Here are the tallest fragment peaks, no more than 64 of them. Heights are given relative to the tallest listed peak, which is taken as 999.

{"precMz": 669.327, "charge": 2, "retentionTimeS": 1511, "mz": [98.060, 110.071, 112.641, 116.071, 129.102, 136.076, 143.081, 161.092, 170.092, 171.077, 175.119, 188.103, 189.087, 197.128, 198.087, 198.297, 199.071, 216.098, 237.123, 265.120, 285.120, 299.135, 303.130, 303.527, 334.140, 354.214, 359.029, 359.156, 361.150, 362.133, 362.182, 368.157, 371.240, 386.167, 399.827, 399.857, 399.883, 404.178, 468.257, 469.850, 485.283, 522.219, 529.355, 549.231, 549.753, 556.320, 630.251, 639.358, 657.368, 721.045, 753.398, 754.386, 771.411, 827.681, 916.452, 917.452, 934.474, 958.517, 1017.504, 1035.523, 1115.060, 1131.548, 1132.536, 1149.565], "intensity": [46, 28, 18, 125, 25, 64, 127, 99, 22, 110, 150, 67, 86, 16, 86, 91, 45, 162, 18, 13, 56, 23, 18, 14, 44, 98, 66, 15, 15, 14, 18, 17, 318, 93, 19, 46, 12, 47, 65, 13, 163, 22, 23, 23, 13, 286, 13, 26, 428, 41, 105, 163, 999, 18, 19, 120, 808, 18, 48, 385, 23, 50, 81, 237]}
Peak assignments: 771.41 (y7); 934.47 (y8); 657.37 (y6); 1035.52 (y9); 371.24 (y3); 556.32 (y5); 1149.57 (y10); 485.28 (y4); 754.39 (y7-NH3); 216.10 (internal TN); 175.12 (y1); 917.45 (y8-NH3); 171.08 (b2-H2O); 753.40 (y7-H2O); 161.09 (a2); 354.21 (y3-NH3); 386.17 (b4-H2O); 198.09 (internal TN-H2O); 189.09 (b2); 1132.54 (y10-NH3); 188.10 (internal TN-CO); 468.26 (y4-NH3); 136.08 (immonium Y); 285.12 (b3-H2O); 1131.55 (y10-H2O); 1017.50 (y9-H2O); 404.18 (b4); 639.36 (y6-H2O); 549.23 (b5-H2O); 303.13 (b3); 237.12 (internal TY-CO); 197.13 (internal PV); 265.12 (internal TY)
Plausible peptides: {"STNTYNTANPVR": "99%"}
Calculated mass: 1336.6371 Da
Intensity explained: 84%
Backbone bonds with an ion: 9 of 11
Residues whose order the peaks leave open: S1-T2, P10-V11

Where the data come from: organism=Schistosoma mansoni. Sample conditions: material: esophageal fragment; time: adult, 45 days after mouse infection. Proteolysis: trypsin.